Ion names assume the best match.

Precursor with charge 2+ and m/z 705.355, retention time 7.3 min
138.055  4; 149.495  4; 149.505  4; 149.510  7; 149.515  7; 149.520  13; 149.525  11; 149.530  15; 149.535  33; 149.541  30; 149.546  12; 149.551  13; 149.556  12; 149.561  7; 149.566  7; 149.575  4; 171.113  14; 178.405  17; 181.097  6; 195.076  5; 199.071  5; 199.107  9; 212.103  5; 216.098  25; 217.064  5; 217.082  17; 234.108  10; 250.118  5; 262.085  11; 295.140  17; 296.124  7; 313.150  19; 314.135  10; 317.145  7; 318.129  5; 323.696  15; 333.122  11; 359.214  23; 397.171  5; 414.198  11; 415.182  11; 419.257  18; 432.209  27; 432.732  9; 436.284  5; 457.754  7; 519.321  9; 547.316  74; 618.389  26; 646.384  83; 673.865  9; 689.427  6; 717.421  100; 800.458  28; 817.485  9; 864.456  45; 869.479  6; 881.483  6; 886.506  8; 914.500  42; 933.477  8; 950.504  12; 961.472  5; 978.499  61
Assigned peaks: 171.113 (int(VA)), 181.097 (int(PT-H2O)), 199.107 (int(PT)), 212.103 (int(NP)), 216.098 (y(2)-H2O), 217.082 (y(2)-NH3), 234.108 (y(2)), 262.085 (int(M[+15.9949]N)), 295.140 (int(NPT-H2O)), 313.150 (int(NPT)), 317.145 (y(3)-H2O), 318.129 (y(3)-NH3), 333.122 (int(AM[+15.9949]N)), 414.198 (y(4)-H2O), 415.182 (y(4)-NH3), 419.257 (b(1)), 432.209 (y(4)), 519.321 (a(2)), 547.316 (b(2)), 618.389 (a(3)), 646.384 (b(3)), 689.427 (a(4)), 717.421 (b(4)), 800.458 (b(5)-CH4SO), 864.456 (b(5)), 914.500 (b(6)-CH4SO), 950.504 (a(6)), 961.472 (b(6)-NH3), 978.499 (b(6))
Putative peptide: [+304.2071]-NQVAM[+15.9949]NPTNT, probability 99%
Molecular formula: C51[13C]7H97N15[15N]2O21S
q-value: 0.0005
Neutral mass: 1408.695 Da
Stretches of unproven order: P7-T8, N9-T10

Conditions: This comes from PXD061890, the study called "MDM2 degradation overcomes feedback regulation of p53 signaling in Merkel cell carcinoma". The sample is from Homo sapiens. Proteolysis was carried out with trypsin. Measured on Orbitrap Fusion Lumos (HCD).